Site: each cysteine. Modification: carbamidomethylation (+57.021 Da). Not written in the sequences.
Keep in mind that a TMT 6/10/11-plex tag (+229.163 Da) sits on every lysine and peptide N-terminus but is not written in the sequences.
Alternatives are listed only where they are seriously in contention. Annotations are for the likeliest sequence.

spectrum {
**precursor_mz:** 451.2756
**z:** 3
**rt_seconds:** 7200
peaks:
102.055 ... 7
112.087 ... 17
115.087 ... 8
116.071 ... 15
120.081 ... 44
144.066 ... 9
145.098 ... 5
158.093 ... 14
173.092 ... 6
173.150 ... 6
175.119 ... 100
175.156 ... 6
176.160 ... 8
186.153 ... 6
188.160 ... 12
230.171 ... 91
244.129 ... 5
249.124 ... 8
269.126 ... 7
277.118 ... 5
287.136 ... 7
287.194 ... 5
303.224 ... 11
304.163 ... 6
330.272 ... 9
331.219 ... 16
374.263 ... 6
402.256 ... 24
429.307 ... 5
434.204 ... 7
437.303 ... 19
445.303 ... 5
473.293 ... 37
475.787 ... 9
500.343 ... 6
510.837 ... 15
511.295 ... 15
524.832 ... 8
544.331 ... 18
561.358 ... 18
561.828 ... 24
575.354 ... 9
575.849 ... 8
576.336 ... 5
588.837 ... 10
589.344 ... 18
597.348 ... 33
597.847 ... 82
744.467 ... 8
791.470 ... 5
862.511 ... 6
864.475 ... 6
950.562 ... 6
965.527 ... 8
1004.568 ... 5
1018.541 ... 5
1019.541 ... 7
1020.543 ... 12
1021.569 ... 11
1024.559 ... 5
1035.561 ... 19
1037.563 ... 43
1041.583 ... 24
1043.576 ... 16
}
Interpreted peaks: y1 at 175.119, cleaved tag at 230.171, imm. F at 120.081, b3 at 473.293, b2 at 402.256, b4 at 544.331, imm. R-NH3 at 112.087, b1 at 331.219, y1-NH3 at 158.093, a1 at 303.224, y6(2+) at 475.787, b6(2+) at 524.832, y2-NH3 at 287.136, y3-NH3 at 434.204, imm. E at 102.055, internal AAK at 500.343, y2 at 304.163, y6 at 950.562, a2 at 374.263, y7-NH3 at 1004.568, y4-NH3 at 791.470, a3 at 445.303
Peptide call: TAAAKFER
Reliability: very strong
Error: +1.8 ppm; Intensity explained: 45%; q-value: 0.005; From protein: Ribonuclease pancreatic (RNASE1, P61823); Protein positions: 29-36

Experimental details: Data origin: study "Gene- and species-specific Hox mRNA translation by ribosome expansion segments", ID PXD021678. The sample material stems from Mus musculus. Sample details: strain: C3H/10T1/2; material: cell lysate; extract: 4xS1m aptamer RNA pulldown, RNase A eluate. The proteins underwent trypsin digestion. The instrument was LTQ Orbitrap Elite, and the fragmentation method was HCD.